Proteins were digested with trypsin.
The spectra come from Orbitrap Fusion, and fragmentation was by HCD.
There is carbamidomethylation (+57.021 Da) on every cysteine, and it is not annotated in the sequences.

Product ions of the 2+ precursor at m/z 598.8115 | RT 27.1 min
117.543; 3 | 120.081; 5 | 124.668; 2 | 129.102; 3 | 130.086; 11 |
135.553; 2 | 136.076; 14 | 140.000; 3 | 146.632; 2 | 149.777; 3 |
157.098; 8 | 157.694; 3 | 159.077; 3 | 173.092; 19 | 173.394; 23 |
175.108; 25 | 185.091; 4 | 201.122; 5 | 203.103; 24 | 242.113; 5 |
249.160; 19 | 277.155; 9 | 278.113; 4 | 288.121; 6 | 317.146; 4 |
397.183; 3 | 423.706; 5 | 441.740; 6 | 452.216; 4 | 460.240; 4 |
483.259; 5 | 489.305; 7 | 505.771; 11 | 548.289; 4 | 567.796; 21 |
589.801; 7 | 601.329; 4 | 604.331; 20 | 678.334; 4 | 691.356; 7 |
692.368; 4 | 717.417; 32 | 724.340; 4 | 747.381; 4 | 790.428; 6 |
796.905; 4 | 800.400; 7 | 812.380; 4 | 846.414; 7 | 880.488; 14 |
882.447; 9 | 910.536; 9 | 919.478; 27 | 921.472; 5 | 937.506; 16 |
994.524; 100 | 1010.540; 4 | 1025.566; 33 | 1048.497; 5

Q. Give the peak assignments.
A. 489.305 y5, 604.331 y6, 717.417 y7, 880.488 y8, 937.506 y9, 994.524 y10, 548.289 y11^2+, 203.103 b2, 317.146 b4, 129.102 y1-H2O, 130.086 y1-NH3, 201.122 y2-NH3, 185.091 b2-H2O, 242.113 b3-H2O, 175.108 a2, 159.077 int TG, 249.160 int YI-CO, 277.155 int YI, 278.113 int GGY, 136.076 imm(Y)

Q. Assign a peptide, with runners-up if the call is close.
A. TTGGYIN(+0.98)SALAK
Certainty: high
Runners-up: none

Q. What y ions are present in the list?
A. y5, y6, y7, y8, y9, y10 and y11.